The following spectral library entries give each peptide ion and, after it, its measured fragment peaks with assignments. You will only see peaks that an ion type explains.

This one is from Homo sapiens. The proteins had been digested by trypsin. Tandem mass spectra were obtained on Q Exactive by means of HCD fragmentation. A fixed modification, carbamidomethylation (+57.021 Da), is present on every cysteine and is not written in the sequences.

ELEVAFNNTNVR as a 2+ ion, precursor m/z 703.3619
120.082 17 imm(F)
171.115 8 int VA
175.121 13 y1
201.124 7 int EV-28
215.141 28 a2
225.125 13 b2-18
229.121 8 int EV
243.137 14 b2
354.172 16 b3-18
372.178 12 b3
603.324 11 y5
717.372 28 y6
864.438 60 y7
918.457 14 y8-17
935.472 100 y8
1034.547 29 y9
1163.588 24 y10
Posterior probability: 0.99

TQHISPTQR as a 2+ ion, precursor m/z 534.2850
110.072 69 imm(H)
175.120 39 y1
367.176 27 b3
419.736 50 y7(2+)
501.278 25 y4
588.315 100 y5
701.399 53 y6
838.454 39 y7
Posterior probability: 0.99

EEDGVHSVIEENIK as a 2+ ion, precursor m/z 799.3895
110.072 45 imm(H)
129.103 40 y1-18
130.087 31 y1-17
147.114 68 y1
225.098 16 int HS
241.082 19 b2-18
243.138 12 int IE
244.095 12 int EN
259.095 12 b2
260.197 28 y2
374.243 16 y3
413.139 14 b4-18
525.791 17 y9-18(2+)
534.793 70 y9(2+)
612.837 20 y11(2+)
632.323 19 y5
649.263 16 b6-18
667.275 40 b6
670.349 19 y12(2+)
736.292 15 b7-18
745.410 38 y6
790.386 100 precursor-18(2+)
835.359 38 b8-18
844.484 27 y7
853.377 27 b8
931.508 81 y8
948.449 26 b9-18
966.467 33 b9
1068.576 84 y9
1077.492 17 b10-18
1095.497 17 b10
1224.540 35 b11
1321.581 24 b12-17
1338.593 47 b12
Posterior probability: 0.99